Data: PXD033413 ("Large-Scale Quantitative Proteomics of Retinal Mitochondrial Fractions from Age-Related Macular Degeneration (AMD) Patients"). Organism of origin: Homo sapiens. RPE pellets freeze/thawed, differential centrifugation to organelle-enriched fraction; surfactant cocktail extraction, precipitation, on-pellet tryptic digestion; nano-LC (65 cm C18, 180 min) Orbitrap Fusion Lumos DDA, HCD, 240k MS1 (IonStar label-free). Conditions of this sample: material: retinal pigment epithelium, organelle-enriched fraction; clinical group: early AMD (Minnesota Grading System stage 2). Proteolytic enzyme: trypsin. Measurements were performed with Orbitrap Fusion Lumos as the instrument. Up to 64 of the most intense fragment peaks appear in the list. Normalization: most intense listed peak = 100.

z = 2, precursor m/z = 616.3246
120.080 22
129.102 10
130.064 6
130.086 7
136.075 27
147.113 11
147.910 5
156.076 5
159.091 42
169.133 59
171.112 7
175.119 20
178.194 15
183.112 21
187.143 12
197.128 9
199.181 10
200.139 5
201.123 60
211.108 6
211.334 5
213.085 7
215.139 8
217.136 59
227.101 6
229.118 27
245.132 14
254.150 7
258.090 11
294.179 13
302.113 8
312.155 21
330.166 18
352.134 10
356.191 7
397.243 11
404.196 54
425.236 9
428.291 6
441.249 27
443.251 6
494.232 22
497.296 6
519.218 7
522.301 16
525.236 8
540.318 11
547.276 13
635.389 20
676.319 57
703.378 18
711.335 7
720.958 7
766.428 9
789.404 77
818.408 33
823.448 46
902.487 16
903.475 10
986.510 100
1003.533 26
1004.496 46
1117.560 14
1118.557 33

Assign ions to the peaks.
{"immonium W": 159.09, "y1+": 175.12, "int(TL-CO)": 187.14, "int(TL-H2O)": 197.13, "a2+": 201.12, "b2-H2O+": 211.11, "int(TL)": 215.14, "b2+": 229.12, "b3-H2O+": 312.16, "b3+": 330.17, "b4-H2O+": 425.24, "b4+": 443.25, "y3+": 547.28, "y4+": 676.32, "y5+": 789.40, "y6+": 902.49, "y7-NH3+": 986.51, "y7+": 1003.53, "y8+": 1118.56}

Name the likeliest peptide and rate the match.
LDTLIEWWR (secure, 99%)
Likely interfering peptide: EVWDYVFFK/2 at m/z 616.80, with y1+ 147.11, y2+ 294.18, y3+ 441.25, y4+ 540.32, y5+ 703.38, y6+ 818.41